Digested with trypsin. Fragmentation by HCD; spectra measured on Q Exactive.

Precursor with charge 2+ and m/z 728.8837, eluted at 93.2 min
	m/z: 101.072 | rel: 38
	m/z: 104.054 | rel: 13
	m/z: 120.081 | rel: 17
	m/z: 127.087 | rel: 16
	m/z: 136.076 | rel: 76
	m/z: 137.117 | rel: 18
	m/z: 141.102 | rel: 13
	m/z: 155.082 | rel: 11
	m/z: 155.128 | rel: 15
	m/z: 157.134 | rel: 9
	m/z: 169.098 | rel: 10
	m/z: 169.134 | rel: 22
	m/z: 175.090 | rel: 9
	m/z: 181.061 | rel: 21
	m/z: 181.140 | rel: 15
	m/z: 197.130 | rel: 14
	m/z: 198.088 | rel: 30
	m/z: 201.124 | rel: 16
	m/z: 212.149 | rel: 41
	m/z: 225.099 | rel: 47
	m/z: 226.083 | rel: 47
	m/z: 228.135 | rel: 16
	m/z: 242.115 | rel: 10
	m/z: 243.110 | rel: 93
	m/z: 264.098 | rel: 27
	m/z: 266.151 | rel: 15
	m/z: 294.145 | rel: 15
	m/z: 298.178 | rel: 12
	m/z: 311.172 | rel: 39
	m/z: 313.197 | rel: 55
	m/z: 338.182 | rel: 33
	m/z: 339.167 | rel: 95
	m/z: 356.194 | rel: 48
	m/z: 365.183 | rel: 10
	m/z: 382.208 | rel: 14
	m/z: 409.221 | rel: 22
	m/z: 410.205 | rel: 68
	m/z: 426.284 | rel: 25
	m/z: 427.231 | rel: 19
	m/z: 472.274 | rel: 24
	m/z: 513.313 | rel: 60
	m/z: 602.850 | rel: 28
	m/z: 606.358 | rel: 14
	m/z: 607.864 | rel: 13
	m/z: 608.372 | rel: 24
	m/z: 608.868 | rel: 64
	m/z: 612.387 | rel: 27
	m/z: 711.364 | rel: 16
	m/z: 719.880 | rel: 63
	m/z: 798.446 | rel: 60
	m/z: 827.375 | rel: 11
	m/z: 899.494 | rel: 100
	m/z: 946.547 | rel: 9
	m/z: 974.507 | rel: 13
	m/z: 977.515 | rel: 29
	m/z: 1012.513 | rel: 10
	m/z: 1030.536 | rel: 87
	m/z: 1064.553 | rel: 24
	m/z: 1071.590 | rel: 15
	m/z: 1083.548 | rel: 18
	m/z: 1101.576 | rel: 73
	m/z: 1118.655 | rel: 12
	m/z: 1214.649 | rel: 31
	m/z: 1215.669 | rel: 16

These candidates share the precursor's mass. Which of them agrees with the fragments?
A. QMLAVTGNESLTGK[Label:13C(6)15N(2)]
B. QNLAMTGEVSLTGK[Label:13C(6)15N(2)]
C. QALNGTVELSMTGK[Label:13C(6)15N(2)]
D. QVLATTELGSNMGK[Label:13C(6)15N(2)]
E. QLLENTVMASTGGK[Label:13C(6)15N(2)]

B. The matched b and y ions number 5 for A, 14 for B, 5 for C, 3 for D and 3 for E.

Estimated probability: 0.99
Fragment matches:
a1 101.072
imm M 104.054
y1-H2O 137.117
y1 155.128
int SL 201.124
y2 212.149
b2-H2O 225.099
b2-NH3 226.083
int NL 228.135
b2 243.110
y3 313.197
b3-H2O 338.182
b3-NH3 339.167
b3 356.194
b4-H2O 409.221
b4-NH3 410.205
y4 426.284
b4 427.231
y5 513.313
y6 612.387
prec-H2O(2+) 719.880
y8 798.446
b8-H2O 827.375
y9 899.494
y10 1030.536
y11 1101.576
y12 1214.649